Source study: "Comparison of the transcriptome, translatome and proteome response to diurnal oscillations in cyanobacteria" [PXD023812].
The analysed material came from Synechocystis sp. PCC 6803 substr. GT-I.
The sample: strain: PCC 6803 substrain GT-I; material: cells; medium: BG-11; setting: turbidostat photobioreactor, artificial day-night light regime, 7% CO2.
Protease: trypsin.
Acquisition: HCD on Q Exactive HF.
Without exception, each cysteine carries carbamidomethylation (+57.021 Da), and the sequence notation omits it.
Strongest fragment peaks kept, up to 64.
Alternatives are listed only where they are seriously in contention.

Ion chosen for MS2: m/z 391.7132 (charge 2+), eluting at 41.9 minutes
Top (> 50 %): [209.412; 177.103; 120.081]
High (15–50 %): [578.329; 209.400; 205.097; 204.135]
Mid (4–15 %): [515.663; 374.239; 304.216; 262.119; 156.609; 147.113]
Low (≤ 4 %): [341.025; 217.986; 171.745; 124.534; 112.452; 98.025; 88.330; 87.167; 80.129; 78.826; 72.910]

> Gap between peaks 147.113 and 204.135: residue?
Here the gap is 57.022, a match for glycine (G) with its residue mass of 57.021.

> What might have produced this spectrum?
GFGFGLGK
Reliability: near certain

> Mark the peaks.
147.11,y1
204.14,y2
374.24,y4
578.33,y6
205.10,b2
262.12,b3
177.10,a2
120.08,Imm-F